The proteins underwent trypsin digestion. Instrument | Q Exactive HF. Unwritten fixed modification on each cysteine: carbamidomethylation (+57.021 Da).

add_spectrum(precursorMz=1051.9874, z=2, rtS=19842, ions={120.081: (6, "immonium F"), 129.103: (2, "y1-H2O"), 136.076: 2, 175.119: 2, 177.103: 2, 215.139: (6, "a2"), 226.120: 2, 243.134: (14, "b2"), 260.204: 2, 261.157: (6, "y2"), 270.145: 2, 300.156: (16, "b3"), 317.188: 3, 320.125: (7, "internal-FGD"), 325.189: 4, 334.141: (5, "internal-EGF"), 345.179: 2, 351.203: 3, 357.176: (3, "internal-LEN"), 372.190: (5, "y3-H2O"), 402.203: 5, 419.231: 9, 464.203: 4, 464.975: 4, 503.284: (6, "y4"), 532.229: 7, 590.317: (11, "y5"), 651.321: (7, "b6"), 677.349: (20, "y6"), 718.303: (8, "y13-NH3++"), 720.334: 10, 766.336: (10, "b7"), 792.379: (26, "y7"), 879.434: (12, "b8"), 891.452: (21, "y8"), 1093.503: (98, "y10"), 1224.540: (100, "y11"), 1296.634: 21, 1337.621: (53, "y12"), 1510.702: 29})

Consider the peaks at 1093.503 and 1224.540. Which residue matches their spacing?
Subtraction gives 131.037, which matches the residue mass of methionine (M) (131.040).

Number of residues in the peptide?
Residue count: 19.

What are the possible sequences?
LEGFFGDLMSDVDSSLENK [confident, 99%]

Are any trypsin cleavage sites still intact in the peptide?
No.

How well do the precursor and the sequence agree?
Theoretical m/z 1051.9830; mass error +4.2 ppm.